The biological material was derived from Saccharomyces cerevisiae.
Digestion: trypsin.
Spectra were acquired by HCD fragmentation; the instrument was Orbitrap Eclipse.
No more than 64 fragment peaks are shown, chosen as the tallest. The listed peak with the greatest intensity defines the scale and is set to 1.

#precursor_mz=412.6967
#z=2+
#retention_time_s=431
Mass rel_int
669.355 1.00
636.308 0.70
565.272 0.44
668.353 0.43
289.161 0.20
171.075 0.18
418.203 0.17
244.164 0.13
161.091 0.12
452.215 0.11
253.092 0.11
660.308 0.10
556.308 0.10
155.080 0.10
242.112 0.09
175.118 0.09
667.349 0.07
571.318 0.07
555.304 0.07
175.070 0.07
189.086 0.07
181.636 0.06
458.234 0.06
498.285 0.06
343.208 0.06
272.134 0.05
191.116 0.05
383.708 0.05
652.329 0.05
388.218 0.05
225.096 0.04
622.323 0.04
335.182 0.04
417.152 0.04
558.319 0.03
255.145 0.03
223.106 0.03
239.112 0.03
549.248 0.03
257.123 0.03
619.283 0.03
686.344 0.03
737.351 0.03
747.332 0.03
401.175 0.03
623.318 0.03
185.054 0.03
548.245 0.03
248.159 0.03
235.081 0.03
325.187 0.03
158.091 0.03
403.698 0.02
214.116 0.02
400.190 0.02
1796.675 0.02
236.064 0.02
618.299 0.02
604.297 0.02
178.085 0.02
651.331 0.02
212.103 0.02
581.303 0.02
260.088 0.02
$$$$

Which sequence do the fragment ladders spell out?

The neutral mass is 823.379 Da for the 2+ precursor at m/z 412.6967.

Take water plus a proton (19.018) as the start and read the y series from the C-terminus:
y1 175.118: +156.100 = R
y2 289.161: +114.043 = N
y3 418.203: +129.042 = E
y4 565.272: +147.069 = F
y5 636.308: +71.036 = A
y6 737.351: +101.043 = T
The whole peptide (MH+) lies 87.04 above the last y ion, matching S

The peptide comes out as STAFENR, calculated mass 823.382 Da.

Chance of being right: 99%
Ions assigned:
- 175.118: y1
- 289.161: y2
- 418.203: y3
- 565.272: y4
- 636.308: y5
- 737.351: y6
- 189.086: b2
- 158.091: y1-NH3
- 272.134: y2-NH3
- 400.190: y3-H2O
- 401.175: y3-NH3
- 548.245: y4-NH3
- 618.299: y5-H2O
- 619.283: y5-NH3
- 171.075: b2-H2O
- 242.112: b3-H2O
- 161.091: a2